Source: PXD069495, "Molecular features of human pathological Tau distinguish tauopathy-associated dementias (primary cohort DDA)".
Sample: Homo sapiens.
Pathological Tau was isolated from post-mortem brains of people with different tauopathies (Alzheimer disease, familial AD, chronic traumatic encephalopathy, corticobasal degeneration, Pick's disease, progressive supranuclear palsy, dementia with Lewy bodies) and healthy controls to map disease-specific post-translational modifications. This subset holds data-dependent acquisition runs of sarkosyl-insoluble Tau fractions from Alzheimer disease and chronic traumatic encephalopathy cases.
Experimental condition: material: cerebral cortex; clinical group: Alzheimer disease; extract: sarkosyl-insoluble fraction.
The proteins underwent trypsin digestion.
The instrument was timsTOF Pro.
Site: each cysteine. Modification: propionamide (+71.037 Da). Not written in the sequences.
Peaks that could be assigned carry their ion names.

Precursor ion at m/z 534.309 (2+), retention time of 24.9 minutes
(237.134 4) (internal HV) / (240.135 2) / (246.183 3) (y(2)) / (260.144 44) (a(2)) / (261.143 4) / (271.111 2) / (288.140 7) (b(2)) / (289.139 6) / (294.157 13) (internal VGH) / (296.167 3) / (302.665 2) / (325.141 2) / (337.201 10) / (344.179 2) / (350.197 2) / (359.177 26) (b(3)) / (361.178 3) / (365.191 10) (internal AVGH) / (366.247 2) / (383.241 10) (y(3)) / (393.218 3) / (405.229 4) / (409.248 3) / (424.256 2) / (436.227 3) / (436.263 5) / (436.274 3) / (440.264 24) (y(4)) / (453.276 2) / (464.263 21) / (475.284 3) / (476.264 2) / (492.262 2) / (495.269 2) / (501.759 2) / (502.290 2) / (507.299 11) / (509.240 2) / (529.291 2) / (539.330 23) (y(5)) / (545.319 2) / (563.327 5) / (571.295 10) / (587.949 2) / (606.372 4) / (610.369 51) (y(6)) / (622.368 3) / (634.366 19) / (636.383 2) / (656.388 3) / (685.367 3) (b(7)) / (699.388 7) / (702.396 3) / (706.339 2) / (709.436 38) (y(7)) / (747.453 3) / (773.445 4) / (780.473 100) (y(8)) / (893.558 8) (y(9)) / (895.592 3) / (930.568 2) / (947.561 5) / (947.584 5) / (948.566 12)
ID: CLAVAVGHVK
Assignment confidence: near certain
Lower-ranked matches: nothing close
Mods: only the fixed ones
Chemical formula: C47H82N14O12S
Monoisotopic mass: 1066.5957 Da
Intensity explained: 63%
Backbone bonds with an ion: 8 of 9
Species: Homo sapiens
Observed mass: 1066.603 Da
Peptide ends: one end was not made by the enzyme